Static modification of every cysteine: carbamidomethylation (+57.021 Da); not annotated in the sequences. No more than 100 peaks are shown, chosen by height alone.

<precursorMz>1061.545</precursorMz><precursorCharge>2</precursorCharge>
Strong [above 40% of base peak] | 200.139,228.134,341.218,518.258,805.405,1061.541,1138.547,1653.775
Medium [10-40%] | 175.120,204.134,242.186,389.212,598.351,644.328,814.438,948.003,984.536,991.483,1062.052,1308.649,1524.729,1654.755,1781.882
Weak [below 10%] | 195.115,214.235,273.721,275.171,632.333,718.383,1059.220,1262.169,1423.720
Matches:
1. NILKETDGIFWSSIENAGK (secure, 99%)
Formula: C95H148N24O31 | Monoisotopic mass: 2121.0742 Da | Protein: Putative isocitrate/isopropylmalate dehydrogenase (icd, A0A060HKT0) | Precursor neutral mass: 2121.075 Da | Order not shown by the fragments: N1-I2, T6-D7, G8-I9, S12-I14, G18-K19
Fragment matches:
y2 +GK 204.134
y3 +A 275.171
y4 +N 389.212
y5 +E 518.258
y8 +SSI 805.405
y9 +W 991.483
y10 +F 1138.547
y12 +GI 1308.649
y14 +TD 1524.729
y15 +E 1653.775
y16 +K 1781.882
b2 +NI 228.134
b3 +L 341.218
b5 +KE 598.351
b7 +TD 814.438
b9 +GI 984.536
a2 200.139
prec^2+ 1061.541
int(LK) 242.186
prec^2+ M+1 1062.052

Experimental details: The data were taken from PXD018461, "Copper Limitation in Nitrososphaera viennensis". This one is from Nitrososphaera viennensis EN76. Conditions of this sample: strain: EN76; material: cells; treatment: copper limitation (TETA chelator); time: 13 days; extract: TRIzol protein extract. Enzyme used for proteolysis: trypsin. MS used: Q Exactive Plus. Peaks come from MaxQuant's processed lists, in which most multiply charged fragments are given as 1+.